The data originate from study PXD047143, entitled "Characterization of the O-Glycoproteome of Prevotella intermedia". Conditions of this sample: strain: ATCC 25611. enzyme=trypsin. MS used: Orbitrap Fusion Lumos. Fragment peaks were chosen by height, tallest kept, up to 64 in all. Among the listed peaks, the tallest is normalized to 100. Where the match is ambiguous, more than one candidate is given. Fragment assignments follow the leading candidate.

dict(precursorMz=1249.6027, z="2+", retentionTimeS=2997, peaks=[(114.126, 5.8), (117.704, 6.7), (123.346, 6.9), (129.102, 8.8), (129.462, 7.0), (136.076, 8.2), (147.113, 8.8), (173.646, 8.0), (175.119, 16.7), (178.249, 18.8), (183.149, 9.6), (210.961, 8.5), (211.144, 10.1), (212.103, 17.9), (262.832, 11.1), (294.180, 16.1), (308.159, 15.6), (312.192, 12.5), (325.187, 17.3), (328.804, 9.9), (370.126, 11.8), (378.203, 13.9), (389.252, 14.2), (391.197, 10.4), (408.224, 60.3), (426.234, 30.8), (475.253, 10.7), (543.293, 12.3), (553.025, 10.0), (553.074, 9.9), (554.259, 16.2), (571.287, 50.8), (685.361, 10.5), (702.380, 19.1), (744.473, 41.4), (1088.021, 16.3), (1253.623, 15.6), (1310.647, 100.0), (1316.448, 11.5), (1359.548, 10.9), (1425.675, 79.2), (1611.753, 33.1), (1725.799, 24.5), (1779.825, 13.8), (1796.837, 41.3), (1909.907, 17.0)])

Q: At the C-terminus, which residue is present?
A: The residue is arginine (R).

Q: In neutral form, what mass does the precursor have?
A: 2497.191 Da, obtained as 2 × (m/z − 1.00728).

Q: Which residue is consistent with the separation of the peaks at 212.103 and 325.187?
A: The residue mass of leucine or isoleucine (L/I) is 113.084, which matches the gap of 113.084.

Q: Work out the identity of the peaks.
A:
175.119,y1
389.252,y3
744.473,y6
1253.623,y10
1310.647,y11
1425.675,y12
1611.753,y13
1725.799,y14
1796.837,y15
1909.907,y16
212.103,b2
325.187,b3
426.234,b4
702.380,b6
1779.825,y15-NH3
308.159,b3-NH3
408.224,b4-H2O
571.287,b5-H2O
685.361,b6-NH3
183.149,internal PL-CO
211.144,internal PL
294.180,internal PLT-H2O
312.192,internal PLT
378.203,internal LTY
475.253,internal PLTY
136.076,Imm-Y

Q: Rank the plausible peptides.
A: NPLTYIANWN(+0.98)GSFC(+57.02)DNKLLTR (high, 99%)